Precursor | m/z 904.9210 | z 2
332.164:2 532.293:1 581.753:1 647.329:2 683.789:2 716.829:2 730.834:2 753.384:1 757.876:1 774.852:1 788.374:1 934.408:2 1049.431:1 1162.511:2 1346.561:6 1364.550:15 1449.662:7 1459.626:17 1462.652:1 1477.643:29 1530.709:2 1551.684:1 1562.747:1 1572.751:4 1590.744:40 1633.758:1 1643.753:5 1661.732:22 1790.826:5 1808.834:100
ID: SM(ox)DNSRNLDLDSIIAE
Match probability: 80%
Close rivals: SM(ox)DNNRSLDLDSIIAE - 5%
Measured neutral mass: 1807.827 Da
Ion assignments (first sequence): 532.293: y5, 581.753: b10++, 647.329: y6, 730.834: b13-NH3++, 934.408: b8, 1049.431: b9, 1162.511: b10, 1346.561: b12-H2O, 1364.550: b12, 1449.662: a13, 1459.626: b13-H2O, 1477.643: b13, 1562.747: a14, 1572.751: b14-H2O, 1590.744: b14, 1643.753: b15-H2O, 1808.834: precursor

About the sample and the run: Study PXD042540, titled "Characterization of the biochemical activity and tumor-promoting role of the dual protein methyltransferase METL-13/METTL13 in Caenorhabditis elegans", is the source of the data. Material from Caenorhabditis elegans was analysed. Proteolysis was carried out with Glu-C.